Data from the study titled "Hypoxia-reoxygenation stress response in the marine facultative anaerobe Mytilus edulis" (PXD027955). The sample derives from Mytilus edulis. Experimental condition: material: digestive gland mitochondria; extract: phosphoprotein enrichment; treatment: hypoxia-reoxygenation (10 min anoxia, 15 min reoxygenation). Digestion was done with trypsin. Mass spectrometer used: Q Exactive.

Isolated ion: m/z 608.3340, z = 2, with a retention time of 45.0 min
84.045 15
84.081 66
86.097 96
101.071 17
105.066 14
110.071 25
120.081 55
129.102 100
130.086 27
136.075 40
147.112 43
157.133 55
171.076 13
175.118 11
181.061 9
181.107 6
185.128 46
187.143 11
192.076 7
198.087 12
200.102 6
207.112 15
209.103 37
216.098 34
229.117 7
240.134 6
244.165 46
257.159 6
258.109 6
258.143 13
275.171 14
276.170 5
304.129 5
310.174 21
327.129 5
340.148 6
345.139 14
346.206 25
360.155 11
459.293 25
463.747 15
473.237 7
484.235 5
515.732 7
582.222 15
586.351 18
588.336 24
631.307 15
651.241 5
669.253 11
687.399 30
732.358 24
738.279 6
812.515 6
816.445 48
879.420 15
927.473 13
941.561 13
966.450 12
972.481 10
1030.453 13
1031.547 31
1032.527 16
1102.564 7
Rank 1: LASQEVELAQK (99%)
Modified residues: none | Theoretical neutral mass: 1214.6507 Da | Mass error: +2.3 ppm | Intensity explained: 63% | Bond coverage: 9 of 10 | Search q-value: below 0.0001 | Protein: Uncharacterized protein (MEDL_9947, A0A8S3QMV5) | Order taken from the database: S3-Q4
What each peak is: 84.045 imm. E-H2O | 84.081 imm. K-NH3 | 86.097 imm. L/I | 101.071 imm. Q | 129.102 y1-H2O | 130.086 y1-NH3 | 147.112 y1 | 157.133 a2 | 185.128 b2 | 198.087 internal-SQ-H2O | 200.102 internal-AQ | 216.098 internal-SQ | 229.117 internal-EV | 244.165 a3 | 257.159 y2-H2O | 258.109 internal-QE | 258.143 y2-NH3 | 275.171 y2 | 327.129 internal-SQE-H2O | 345.139 internal-SQE | 346.206 y3 | 459.293 y4 | 463.747 y8-H2O++ | 588.336 y5 | 687.399 y6 | 816.445 y7 | 927.473 y8-NH3 | 1031.547 y9 | 1102.564 y10